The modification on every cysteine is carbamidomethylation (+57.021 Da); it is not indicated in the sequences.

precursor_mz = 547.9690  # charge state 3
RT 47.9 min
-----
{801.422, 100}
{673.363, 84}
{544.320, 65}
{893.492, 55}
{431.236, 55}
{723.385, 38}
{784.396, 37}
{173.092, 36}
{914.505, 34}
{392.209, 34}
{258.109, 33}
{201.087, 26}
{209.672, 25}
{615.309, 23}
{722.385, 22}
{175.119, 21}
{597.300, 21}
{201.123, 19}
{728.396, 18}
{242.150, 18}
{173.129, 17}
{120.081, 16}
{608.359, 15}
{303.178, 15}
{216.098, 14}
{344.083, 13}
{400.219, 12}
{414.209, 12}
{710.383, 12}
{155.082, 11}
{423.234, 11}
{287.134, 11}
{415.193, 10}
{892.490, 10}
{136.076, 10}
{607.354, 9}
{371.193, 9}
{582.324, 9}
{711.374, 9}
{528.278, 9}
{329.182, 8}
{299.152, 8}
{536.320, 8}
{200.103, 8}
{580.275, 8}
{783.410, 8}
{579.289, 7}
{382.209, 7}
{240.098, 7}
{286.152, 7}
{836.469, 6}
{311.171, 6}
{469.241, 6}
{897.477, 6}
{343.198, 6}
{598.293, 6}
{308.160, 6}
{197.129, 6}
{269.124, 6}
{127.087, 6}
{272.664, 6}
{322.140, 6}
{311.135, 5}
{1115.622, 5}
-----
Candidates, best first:
  ISQAQSLLQEIQQR, 0.99
Modifications: none
Monoisotopic mass: 1640.8846 Da
Error: +0.4 ppm
Cleavages seen: 12 of 13
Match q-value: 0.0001
Taxon: Synechocystis sp.
Stretches of unproven order: I1-S2
Fragment ions: 175.12 [y1]; 303.18 [y2]; 431.24 [y3]; 544.32 [y4]; 272.66 [y4(2+)]; 673.36 [y5]; 801.42 [y6]; 914.51 [y7]; 201.12 [b2]; 329.18 [b3]; 400.22 [b4]; 528.28 [b5]; 615.31 [b6]; 728.40 [b7]; 286.15 [y2-NH3]; 414.21 [y3-NH3]; 783.41 [y6-H2O]; 784.40 [y6-NH3]; 392.21 [y6-H2O(2+)]; 897.48 [y7-NH3]; 311.17 [b3-H2O]; 382.21 [b4-H2O]; 597.30 [b6-H2O]; 710.38 [b7-H2O]; 711.37 [b7-NH3]; 173.13 [a2]; 200.10 [internal-QA]; 216.10 [internal-SQ]; 242.15 [internal-LQ]; 269.12 [internal-SQA-H2O]; 287.13 [internal-SQA]; 415.19 [internal-SQAQ]
Probably co-isolated: AEGLDAIFTR (2+, m/z 546.79): 201.09 [b2]; 258.11 [b3]; 371.19 [b4]; 423.23 [y3]; 536.32 [y4]; 607.35 [y5]; 722.39 [y6]; 892.49 [y8]

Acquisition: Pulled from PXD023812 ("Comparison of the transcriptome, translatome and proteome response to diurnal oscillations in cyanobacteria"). Sample: Synechocystis sp. PCC 6803 substr. GT-I. Sample details: strain: PCC 6803 substrain GT-I; material: cells; medium: BG-11; setting: turbidostat photobioreactor, artificial day-night light regime, 7% CO2. The digesting enzyme was trypsin. The peptide ions were fragmented by HCD; the mass spectrometer was Q Exactive HF.